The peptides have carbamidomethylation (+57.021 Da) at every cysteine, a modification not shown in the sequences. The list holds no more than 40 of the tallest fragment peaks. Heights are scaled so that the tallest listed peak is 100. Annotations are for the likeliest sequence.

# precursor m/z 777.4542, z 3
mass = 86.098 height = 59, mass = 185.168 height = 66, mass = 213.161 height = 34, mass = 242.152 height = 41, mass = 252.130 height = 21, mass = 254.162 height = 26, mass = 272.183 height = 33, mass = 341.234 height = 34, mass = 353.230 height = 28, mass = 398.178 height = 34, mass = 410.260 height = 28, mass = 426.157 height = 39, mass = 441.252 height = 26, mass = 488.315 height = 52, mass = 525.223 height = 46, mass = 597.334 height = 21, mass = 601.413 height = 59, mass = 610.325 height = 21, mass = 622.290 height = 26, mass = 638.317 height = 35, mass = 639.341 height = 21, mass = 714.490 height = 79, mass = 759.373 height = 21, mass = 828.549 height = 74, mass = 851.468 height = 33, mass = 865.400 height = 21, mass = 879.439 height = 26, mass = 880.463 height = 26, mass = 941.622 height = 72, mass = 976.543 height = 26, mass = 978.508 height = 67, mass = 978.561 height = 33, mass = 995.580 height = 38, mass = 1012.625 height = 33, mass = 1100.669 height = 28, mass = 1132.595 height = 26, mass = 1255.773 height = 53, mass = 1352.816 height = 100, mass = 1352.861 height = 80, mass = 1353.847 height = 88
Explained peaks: y13 = 1352.816; y6 = 714.490; y8 = 941.622; b9 = 978.508; a2 = 185.168; imm L/I = 86.098; y5 = 601.413; y12 = 1255.773; y4 = 488.315; internal LQ = 242.152; internal CAGH = 426.157; y19++ = 995.580; b2 = 213.161; b8 = 879.439; b11 = 1132.595
Best match: VLQICAGHVPGVSALNLLSLLR (90%)
PTMs: only the fixed ones; Elemental formula: C104H180N30O28S; Error: +4.4 ppm; Matched intensity: 48%; Backbone bonds with an ion: 10 of 21; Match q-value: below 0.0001; From protein: Centromere protein M (CENPM, Q9NSP4); Observed mass: 2329.341 Da; Order not shown by the fragments: V1-L2, I4-H8, V12-A14, L15-N16, S19-R22

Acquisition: Sample from Homo sapiens. Conditions of this sample: strain: 585A1 induced pluripotent stem cell line; material: cells. The protease used was trypsin. Tandem mass spectra were obtained on TripleTOF 5600.